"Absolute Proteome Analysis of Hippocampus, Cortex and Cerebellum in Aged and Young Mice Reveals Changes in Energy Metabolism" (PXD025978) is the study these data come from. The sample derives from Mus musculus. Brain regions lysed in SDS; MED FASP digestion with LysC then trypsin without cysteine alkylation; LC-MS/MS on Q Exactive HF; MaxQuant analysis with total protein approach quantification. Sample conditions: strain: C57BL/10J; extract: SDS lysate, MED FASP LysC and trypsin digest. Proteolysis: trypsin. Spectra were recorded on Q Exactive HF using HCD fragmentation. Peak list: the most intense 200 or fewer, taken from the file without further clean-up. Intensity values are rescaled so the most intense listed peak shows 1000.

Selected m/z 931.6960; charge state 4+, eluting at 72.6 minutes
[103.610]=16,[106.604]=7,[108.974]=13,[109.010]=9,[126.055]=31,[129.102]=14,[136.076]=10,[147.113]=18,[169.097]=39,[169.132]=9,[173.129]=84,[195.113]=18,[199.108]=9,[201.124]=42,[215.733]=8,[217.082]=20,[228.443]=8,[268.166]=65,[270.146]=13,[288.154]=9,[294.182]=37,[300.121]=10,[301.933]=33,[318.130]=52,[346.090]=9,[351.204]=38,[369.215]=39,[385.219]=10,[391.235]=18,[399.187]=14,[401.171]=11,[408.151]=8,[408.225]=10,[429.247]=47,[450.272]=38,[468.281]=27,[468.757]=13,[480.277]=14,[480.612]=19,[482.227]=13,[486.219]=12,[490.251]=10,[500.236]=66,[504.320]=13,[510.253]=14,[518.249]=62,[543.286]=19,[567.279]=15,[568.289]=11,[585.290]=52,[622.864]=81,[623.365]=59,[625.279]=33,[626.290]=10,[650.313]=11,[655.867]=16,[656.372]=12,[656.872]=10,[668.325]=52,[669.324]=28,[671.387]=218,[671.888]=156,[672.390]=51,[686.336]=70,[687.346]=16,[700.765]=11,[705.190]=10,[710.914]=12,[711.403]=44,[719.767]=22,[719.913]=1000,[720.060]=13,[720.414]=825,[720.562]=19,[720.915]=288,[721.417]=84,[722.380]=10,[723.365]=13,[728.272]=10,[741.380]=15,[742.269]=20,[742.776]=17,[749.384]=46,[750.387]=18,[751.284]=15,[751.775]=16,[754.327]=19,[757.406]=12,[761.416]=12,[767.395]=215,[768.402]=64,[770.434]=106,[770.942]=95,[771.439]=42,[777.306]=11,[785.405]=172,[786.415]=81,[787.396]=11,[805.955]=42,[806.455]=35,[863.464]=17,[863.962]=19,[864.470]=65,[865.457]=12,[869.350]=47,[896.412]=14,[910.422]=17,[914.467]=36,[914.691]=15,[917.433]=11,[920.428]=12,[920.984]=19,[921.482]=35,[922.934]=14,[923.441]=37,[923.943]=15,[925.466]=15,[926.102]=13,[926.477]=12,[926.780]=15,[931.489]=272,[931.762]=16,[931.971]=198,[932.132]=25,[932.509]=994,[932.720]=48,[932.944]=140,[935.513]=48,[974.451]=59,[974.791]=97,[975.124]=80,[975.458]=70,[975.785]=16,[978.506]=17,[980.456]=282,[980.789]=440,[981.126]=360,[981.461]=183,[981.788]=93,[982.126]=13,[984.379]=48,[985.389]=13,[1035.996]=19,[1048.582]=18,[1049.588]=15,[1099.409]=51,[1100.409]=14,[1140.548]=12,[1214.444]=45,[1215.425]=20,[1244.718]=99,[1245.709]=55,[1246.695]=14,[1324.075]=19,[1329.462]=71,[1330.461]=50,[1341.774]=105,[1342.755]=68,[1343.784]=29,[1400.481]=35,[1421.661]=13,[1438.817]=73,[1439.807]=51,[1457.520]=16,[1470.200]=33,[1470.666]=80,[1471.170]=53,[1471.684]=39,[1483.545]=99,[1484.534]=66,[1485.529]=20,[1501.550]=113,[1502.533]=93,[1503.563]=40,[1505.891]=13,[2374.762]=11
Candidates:
1. TVSETPAVPPVSEDEDDDDDATPPPVIAPRPEHTK, 99%
Mods: none; Elemental formula: C159H247N41O62; Error: +3.1 ppm; Share of listed intensity explained: 58%; Bond coverage: 20 of 34; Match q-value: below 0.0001; Species: Mus musculus; Stretches of unproven order: T1-V2, E4-T5, P6-A7, P10-D16, P25-V26, P29-E32, H33-T34
Fragment matches: [(147.113, "y1"), (385.219, "y3"), (864.470, "y7"), (935.513, "y8"), (1048.582, "y9"), (1244.718, "y11"), (622.864, "y11^2"), (1341.774, "y12"), (671.387, "y12^2"), (1438.817, "y13"), (719.913, "y13^2"), (480.277, "y13^3"), (770.434, "y14^2"), (805.955, "y15^2"), (863.464, "y16^2"), (920.984, "y17^2"), (978.506, "y18^2"), (1035.996, "y19^2"), (1421.661, "y26^2"), (1470.200, "y27^2"), (980.456, "y27^3"), (201.124, "b2"), (288.154, "b3"), (518.249, "b5"), (686.336, "b7"), (785.405, "b8"), (129.102, "y1-18"), (710.914, "y13-18^2"), (711.403, "y13-17^2"), (270.146, "b3-18"), (399.187, "b4-18"), (500.236, "b5-18"), (668.325, "b7-18"), (767.395, "b8-18"), (173.129, "a2"), (490.251, "a5"), (757.406, "a8"), (169.097, "int PA"), (195.113, "int PP"), (199.108, "int TP"), (217.082, "int SE"), (268.166, "int PAV"), (294.182, "int VPP"), (300.121, "int SET-18"), (318.130, "int SET"), (346.090, "int DDD"), (369.215, "int TPAV"), (391.235, "int PPPV"), (504.320, "int PPPVI"), (510.253, "int PPVSE"), (480.612, "y13^3+i"), (623.365, "y11^2+i"), (669.324, "b7-18+i"), (671.888, "y12^2+i"), (672.390, "y12^2+2i"), (720.414, "y13^2+i"), (720.915, "y13^2+2i"), (721.417, "y13^2+3i"), (768.402, "b8-18+i"), (770.942, "y14^2+i"), (771.439, "y14^2+2i"), (806.455, "y15^2+i"), (863.962, "y16^2+i"), (921.482, "y17^2+i"), (980.789, "y27^3+i"), (981.126, "y27^3+2i"), (981.461, "y27^3+3i"), (1049.588, "y9+i")]